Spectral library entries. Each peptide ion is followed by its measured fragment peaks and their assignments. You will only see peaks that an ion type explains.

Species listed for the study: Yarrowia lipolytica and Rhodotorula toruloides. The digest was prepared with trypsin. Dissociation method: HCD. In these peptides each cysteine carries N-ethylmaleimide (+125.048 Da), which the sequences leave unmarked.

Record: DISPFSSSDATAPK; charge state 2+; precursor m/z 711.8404
mass=120.08;height=82 <Imm-F>,mass=129.10;height=47 <y1-H2O>,mass=147.11;height=40 <y1>,mass=157.10;height=52 <int(SP-CO)>,mass=185.09;height=87 <int(SP)>,mass=201.12;height=527 <a2>,
mass=217.13;height=97 <int(PF-CO)>,mass=229.12;height=246 <b2>,mass=244.16;height=144 <y2>,mass=245.13;height=142 <int(PF)>,mass=315.20;height=54 <y3>,mass=316.15;height=136 <b3>,
mass=332.16;height=80 <int(SPF)>,mass=416.25;height=33 <y4>,mass=419.19;height=58 <int(SPFS)>,mass=487.28;height=44 <y5>,mass=505.74;height=42 <y10^2>,mass=545.26;height=115 <y11-H2O^2>,
mass=554.27;height=999 <y11^2>,mass=588.78;height=65 <y12-H2O^2>,mass=597.78;height=515 <y12^2>,mass=689.34;height=99 <y7>,mass=776.38;height=220 <y8>,mass=863.41;height=569 <y9>,
mass=1010.47;height=272 <y10>,mass=1107.53;height=663 <y11>,mass=1194.56;height=263 <y12>
Match probability: 99%

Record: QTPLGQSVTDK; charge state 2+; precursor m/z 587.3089
mass=129.10;height=23 <y1-H2O>,mass=130.09;height=14 <y1-NH3>,mass=147.11;height=48 <y1>,mass=183.15;height=105 <int(PL-CO)>,mass=202.12;height=133 <a2>,mass=211.14;height=43 <int(PL)>,
mass=212.10;height=173 <b2-H2O>,mass=213.09;height=66 <b2-NH3>,mass=230.11;height=205 <b2>,mass=262.14;height=43 <y2>,mass=268.16;height=12 <int(PLG)>,mass=310.14;height=70 <b3-NH3>,
mass=363.19;height=89 <y3>,mass=396.22;height=47 <int(PLGQ)>,mass=422.24;height=15 <b4-H2O>,mass=423.22;height=28 <b4-NH3>,mass=462.25;height=31 <y4>,mass=463.75;height=17 <y9-H2O^2>,
mass=464.24;height=27 <y9-NH3^2>,mass=472.76;height=726 <y9^2>,mass=479.26;height=10 <b5-H2O>,mass=480.24;height=16 <b5-NH3>,mass=483.26;height=13 <int(PLGQS)>,mass=523.28;height=43 <y10^2>,
mass=549.29;height=130 <y5>,mass=578.30;height=596 <prec-H2O^2>,mass=582.32;height=12 <int(PLGQSV)>,mass=607.32;height=11 <b6-H2O>,mass=608.30;height=10 <b6-NH3>,mass=660.31;height=14 <y6-NH3>,
mass=677.34;height=52 <y6>,mass=717.34;height=21 <y7-NH3>,mass=734.37;height=442 <y7>,mass=847.45;height=128 <y8>,mass=926.49;height=32 <y9-H2O>,mass=927.48;height=12 <y9-NH3>,
mass=944.50;height=999 <y9>,mass=1009.49;height=22 <b10-H2O>,mass=1045.55;height=18 <y10>
Match probability: 99%

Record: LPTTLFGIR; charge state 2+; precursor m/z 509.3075
mass=120.08;height=10 <Imm-F>,mass=171.11;height=39 <int(GI)>,mass=175.12;height=17 <y1>,mass=181.10;height=12 <int(PT-H2O)>,mass=183.15;height=103 <a2>,mass=185.09;height=11 <int(TT-H2O)>,
mass=199.11;height=60 <int(PT)>,mass=203.10;height=11 <int(TT)>,mass=211.14;height=99 <b2>,mass=282.14;height=29 <int(PTT-H2O)>,mass=300.16;height=14 <int(PTT)>,mass=312.19;height=32 <b3>,
mass=344.71;height=16 <y6-H2O^2>,mass=345.22;height=67 <y3>,mass=395.23;height=87 <b4-H2O>,mass=404.24;height=12 <y7^2>,mass=413.24;height=31 <b4>,mass=443.76;height=61 <y8-H2O^2>,
mass=452.77;height=999 <y8^2>,mass=492.29;height=175 <y4>,mass=498.33;height=13 <a5>,mass=500.30;height=94 <prec-H2O^2>,mass=526.32;height=17 <b5>,mass=605.38;height=133 <y5>,
mass=688.42;height=14 <y6-H2O>,mass=706.42;height=260 <y6>,mass=789.46;height=31 <y7-H2O>,mass=807.47;height=495 <y7>,mass=904.52;height=185 <y8>
Match probability: 99%

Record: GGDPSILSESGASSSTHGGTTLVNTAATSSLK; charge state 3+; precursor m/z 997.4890
mass=167.08;height=28 <int(PS-H2O)>,mass=185.09;height=46 <int(PS)>,mass=230.07;height=38 <b3>,mass=280.17;height=85 <int(PSI-H2O)>,mass=298.18;height=61 <int(PSI)>,mass=396.15;height=60 <b5-H2O>,
mass=414.16;height=47 <b5>,mass=509.23;height=182 <b6-H2O>,mass=527.25;height=210 <b6>,mass=622.32;height=73 <b7-H2O>,mass=640.33;height=168 <b7>,mass=727.36;height=57 <b8>,
mass=779.41;height=57 <y16^2>,mass=892.47;height=107 <y9>,mass=921.14;height=205 <y29^3>,mass=960.48;height=145 <y20^2>,mass=1015.50;height=41 <y22-H2O^2>,mass=1024.52;height=209 <y22^2>,
mass=1068.03;height=378 <y23^2>,mass=1104.64;height=68 <y11>,mass=1123.54;height=55 <y24-H2O^2>,mass=1132.55;height=243 <y24^2>,mass=1167.07;height=86 <y25-H2O^2>,mass=1176.07;height=932 <y25^2>,
mass=1205.68;height=63 <y12>,mass=1223.61;height=128 <y26-H2O^2>,mass=1232.61;height=999 <y26^2>,mass=1289.16;height=127 <y27^2>,mass=1332.67;height=98 <y28^2>,mass=1363.75;height=52 <y14>,
mass=1420.76;height=107 <y15>
Match probability: 99%

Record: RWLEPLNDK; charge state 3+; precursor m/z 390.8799
mass=129.10;height=232 <y1-H2O>,mass=130.09;height=138 <y1-NH3>,mass=147.11;height=192 <y1>,mass=293.66;height=433 <y5^2>,mass=325.19;height=140 <int(PLN)>,mass=343.19;height=286 <b2>,
mass=376.18;height=370 <y3>,mass=428.28;height=435 <a3>,mass=456.27;height=999 <b3>,mass=489.26;height=260 <y4>,mass=557.32;height=290 <a4>,mass=567.31;height=183 <b4-H2O>,
mass=585.31;height=393 <b4>,mass=586.32;height=841 <y5>,mass=697.35;height=159 <y6-H2O>
Match probability: 99%